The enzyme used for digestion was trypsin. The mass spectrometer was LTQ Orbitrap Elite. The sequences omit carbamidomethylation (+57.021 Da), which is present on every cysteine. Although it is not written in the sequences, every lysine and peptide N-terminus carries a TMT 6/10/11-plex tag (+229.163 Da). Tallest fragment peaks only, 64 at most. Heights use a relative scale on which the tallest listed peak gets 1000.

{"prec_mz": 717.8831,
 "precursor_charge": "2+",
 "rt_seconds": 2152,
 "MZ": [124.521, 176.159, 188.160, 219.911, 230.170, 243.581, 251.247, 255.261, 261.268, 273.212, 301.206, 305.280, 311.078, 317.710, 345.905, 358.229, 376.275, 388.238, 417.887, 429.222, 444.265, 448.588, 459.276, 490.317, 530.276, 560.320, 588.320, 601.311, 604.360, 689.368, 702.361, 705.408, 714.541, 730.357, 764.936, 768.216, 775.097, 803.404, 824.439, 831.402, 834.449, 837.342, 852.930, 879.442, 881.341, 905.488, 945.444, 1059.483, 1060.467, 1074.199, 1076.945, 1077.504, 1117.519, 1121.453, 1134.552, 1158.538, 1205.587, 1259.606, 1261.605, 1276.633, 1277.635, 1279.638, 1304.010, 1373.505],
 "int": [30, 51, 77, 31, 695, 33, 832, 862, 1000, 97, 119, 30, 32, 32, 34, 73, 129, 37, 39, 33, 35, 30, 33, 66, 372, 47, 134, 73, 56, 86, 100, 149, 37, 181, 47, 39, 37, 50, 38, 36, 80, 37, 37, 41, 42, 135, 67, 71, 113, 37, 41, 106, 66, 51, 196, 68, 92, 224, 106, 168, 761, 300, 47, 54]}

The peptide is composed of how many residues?
Residue count: 10.

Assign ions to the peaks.
230.170	intact tag
273.212	a(1)
301.206	b(1)
358.229	b(2)
376.275	y(1)
490.317	y(2)
530.276	b(4)
601.311	b(5)
604.360	y(3)
702.361	a(6)
705.408	y(4)
730.357	b(6)
803.404	a(7)
831.402	b(7)
834.449	y(5)
905.488	y(6)
945.444	b(8)
1059.483	b(9)
1134.552	y(9)

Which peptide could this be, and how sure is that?
AGGDAETNNK
Certainty: 99%

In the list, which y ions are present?
y1, y2, y3, y4, y5, y6 and y9.

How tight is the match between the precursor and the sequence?
From the calculated m/z, 717.8831, an error of 0.0 ppm follows.

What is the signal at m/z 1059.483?
At m/z 1059.483 the ion is b(9), which denotes the first 9 residues (AGGDAETNN), charge 1+.

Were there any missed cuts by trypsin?
The peptide contains none.